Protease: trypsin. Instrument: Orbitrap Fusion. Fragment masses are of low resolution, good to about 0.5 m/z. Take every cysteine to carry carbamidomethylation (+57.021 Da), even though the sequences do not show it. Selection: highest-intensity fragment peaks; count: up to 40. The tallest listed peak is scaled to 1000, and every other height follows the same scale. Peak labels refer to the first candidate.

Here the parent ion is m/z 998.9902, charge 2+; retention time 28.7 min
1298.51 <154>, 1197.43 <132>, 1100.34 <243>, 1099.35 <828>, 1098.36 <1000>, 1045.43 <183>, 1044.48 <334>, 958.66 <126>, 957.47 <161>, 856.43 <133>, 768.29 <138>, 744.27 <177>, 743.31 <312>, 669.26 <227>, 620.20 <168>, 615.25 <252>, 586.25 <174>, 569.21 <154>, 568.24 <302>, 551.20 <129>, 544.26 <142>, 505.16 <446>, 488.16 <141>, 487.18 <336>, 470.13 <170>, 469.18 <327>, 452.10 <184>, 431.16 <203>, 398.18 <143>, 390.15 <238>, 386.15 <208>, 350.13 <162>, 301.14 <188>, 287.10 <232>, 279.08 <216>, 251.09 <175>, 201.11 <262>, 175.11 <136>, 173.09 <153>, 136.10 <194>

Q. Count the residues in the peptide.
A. The peptide has 17 residues.

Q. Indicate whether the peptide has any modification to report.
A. None.

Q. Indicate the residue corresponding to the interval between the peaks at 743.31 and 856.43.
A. The spacing of 113.12 matches leucine or isoleucine (L/I), whose residue mass is 113.08.

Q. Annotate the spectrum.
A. {"136.10": "Y immonium", "175.11": "y1+", "251.09": "a2+", "279.08": "b2+", "431.16": "y3+", "544.26": "y4+", "615.25": "y5+", "743.31": "y6+", "744.27": "y6+ isotope", "856.43": "y7+", "957.47": "y8+", "958.66": "y8+ isotope", "1044.48": "y9+", "1045.43": "y9+ isotope"}

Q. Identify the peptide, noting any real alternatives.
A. DYIDNANFSTIQALQQR
Estimated probability: 99%
Alternatives: nothing close

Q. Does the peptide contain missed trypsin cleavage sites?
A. Missed sites: 0.

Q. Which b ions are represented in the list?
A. b2.

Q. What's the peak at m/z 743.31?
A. m/z: 743.31 | Ion: y6+ | Description: the last 6 residues (QALQQR), charge 1+

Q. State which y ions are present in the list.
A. y1, y3, y4, y5, y6, y7, y8 and y9.